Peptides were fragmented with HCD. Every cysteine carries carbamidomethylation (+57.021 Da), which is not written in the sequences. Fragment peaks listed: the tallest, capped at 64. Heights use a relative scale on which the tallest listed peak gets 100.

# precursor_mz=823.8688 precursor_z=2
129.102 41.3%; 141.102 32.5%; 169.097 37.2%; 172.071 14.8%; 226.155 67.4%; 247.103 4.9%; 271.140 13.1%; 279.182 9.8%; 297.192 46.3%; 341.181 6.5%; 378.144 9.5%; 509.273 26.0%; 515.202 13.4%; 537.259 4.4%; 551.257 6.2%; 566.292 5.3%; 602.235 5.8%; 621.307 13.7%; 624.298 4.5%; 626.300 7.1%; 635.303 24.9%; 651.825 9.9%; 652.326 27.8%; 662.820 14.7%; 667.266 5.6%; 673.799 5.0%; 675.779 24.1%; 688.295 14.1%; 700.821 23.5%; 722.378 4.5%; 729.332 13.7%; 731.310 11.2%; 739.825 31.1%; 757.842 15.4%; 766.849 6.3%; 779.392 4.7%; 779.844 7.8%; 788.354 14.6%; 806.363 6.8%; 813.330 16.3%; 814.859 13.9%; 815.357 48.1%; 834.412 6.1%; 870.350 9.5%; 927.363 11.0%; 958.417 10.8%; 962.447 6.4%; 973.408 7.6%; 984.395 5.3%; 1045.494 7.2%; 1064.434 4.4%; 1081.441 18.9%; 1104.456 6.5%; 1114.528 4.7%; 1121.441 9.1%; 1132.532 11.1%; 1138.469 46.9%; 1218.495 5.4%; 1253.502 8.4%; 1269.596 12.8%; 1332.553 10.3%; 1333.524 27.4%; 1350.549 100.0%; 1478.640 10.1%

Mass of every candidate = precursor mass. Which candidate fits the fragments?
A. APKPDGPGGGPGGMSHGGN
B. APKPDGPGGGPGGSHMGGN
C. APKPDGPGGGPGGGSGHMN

Answer: B (APKPDGPGGGPGGSHMGGN). Count the b and y ions that match: 23 for A, 27 for B and 20 for C.

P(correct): 99%
Annotated peaks:
a2	141.102
b2	169.097
y2-H2O	172.071
int PK	226.155
y3	247.103
b3-H2O	279.182
b3	297.192
int KPD	341.181
y4	378.144
b5	509.273
y5	515.202
b6	566.292
y6	602.235
b15-H2O++	626.300
b15++	635.303
y16-NH3++	667.266
y16++	675.779
b16++	700.821
b17++	729.332
y17-NH3++	731.310
y17++	739.825
b18++	757.842
y18-NH3++	779.844
y18++	788.354
y9	813.330
p-H2O++	814.859
p-NH3++	815.357
b10	834.412
y10	870.350
y11	927.363
y12	984.395
y13	1081.441
b14-H2O	1114.528
y14-NH3	1121.441
b14	1132.532
y14	1138.469
y15	1253.502
b15	1269.596
y16-NH3	1333.524
y16	1350.549
y17	1478.640